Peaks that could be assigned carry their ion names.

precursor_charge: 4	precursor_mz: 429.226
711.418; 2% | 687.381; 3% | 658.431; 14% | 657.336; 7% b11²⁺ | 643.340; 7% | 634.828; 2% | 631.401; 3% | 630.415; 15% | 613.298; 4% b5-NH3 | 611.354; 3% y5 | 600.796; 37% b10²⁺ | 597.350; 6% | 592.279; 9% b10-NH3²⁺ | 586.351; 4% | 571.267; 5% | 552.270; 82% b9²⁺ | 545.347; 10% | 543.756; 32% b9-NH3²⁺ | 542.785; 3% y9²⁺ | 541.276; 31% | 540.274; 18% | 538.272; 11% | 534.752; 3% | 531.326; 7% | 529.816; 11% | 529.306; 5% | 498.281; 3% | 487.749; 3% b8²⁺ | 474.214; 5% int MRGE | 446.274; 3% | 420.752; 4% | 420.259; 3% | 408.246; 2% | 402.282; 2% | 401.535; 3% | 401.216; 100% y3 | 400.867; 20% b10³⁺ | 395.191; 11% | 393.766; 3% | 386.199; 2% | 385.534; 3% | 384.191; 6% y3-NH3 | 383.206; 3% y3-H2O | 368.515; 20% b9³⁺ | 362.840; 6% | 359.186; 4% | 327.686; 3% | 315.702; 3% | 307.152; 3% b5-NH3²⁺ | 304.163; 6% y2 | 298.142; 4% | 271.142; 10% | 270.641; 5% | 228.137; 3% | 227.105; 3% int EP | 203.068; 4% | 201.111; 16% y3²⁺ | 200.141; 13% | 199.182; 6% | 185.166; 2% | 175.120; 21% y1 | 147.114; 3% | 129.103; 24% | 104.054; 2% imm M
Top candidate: KRETDMRGEPLPER, secure
PTMs: none | Chemical formula: C70H120N24O24S | Calculated mass: 1712.8628 Da | Matched intensity: 57% | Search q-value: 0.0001

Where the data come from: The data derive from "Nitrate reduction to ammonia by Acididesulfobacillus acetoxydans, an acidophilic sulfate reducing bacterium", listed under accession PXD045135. Sample source (organism): Acididesulfobacillus acetoxydans. Conditions of this sample: strain: DSM 29876; material: cells; medium: anoxic basal medium with glycerol and yeast extract; time: mid-exponential phase; treatment: sulfate as electron acceptor (20 mM sulfate). Peptides were generated by digestion with trypsin. These are HCD spectra acquired on Orbitrap Exploris 480.